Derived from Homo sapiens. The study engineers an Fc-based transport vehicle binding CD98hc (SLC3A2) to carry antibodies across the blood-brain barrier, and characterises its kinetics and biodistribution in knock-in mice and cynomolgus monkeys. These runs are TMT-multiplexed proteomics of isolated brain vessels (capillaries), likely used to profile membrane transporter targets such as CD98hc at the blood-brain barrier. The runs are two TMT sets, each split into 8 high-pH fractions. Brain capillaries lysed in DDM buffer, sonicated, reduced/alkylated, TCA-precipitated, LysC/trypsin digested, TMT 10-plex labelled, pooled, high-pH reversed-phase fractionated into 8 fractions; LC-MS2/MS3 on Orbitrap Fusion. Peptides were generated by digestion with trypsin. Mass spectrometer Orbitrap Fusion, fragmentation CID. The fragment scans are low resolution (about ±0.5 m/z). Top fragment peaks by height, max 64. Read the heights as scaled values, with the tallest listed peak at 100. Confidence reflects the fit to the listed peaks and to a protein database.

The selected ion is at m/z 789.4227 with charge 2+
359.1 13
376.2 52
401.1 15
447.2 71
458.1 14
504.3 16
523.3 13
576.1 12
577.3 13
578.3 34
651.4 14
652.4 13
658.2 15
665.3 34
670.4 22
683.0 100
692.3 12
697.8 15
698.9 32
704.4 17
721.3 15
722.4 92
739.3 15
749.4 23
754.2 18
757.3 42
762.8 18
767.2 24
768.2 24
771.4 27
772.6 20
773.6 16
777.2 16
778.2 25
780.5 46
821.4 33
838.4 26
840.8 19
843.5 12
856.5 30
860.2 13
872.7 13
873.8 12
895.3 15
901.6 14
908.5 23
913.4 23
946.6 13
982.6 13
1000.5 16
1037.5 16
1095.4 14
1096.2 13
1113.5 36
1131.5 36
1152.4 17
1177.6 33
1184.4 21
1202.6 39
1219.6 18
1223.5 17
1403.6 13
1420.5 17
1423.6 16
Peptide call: GILAADESVGSMAK[TMT6plex] (0.99)
Elemental formula: C64[13C]4H117N16[15N]O23S
Intensity explained: 48%
Cleavages seen: 9 of 13
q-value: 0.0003
Protein match: Fructose-bisphosphate aldolase C (ALDOC, P09972)
Position in protein: 29-42
Protein's organism: Homo sapiens
Measured neutral mass: 1576.831 Da
Stretches of unproven order: G1-A4, A5-D6
Ion assignments: 376.2 (y1), 447.2 (y2), 578.3 (y3), 665.3 (y4), 722.4 (y5), 821.4 (y6), 908.5 (y7), 1037.5 (y8), 1223.5 (y10), 670.4 (b7), 757.3 (b8), 856.5 (b9), 913.4 (b10), 1000.5 (b11), 1131.5 (b12), 1202.6 (b13), 523.3 (b6-H2O), 739.3 (b8-H2O), 838.4 (b9-H2O), 1113.5 (b12-H2O), 704.4 (y5-H2O or y12 2+), 780.5 (precursor-H2O 2+)